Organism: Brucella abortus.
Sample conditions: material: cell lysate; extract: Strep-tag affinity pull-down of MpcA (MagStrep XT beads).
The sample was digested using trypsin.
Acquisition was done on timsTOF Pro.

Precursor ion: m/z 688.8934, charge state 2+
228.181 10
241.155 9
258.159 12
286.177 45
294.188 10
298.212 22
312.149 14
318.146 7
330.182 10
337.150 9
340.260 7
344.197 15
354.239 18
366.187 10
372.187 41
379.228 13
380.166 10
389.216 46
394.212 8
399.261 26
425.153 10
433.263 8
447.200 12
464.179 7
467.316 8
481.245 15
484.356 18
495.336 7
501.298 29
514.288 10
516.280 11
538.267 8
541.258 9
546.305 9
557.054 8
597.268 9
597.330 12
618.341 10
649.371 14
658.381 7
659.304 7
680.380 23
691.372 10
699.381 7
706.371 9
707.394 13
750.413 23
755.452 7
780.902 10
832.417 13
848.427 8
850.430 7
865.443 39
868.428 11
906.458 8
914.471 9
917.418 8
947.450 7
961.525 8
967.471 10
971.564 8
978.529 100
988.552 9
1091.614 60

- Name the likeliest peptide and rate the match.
  1. TAIILDTFLNQK (confidence 99%)

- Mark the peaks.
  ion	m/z
b3	286.177
AII internal	298.212
IIL internal	340.260
y3-NH3	372.187
y3	389.216
b4	399.261
y8-NH3++	481.245
y9++	546.305
y5	649.371
parent-NH3++	680.380
y6	750.413
y7-NH3	848.427
y7	865.443
y8	978.529
y9	1091.614

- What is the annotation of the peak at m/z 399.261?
  m/z 399.261 is assigned as b4, that is, the first 4 residues (TAII), charge 1+.

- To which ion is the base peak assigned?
  The m/z 978.529 peak is y8, meaning the last 8 residues (LDTFLNQK), charge 1+.

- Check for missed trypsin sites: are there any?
  Count: 0.

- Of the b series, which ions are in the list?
  b3 and b4.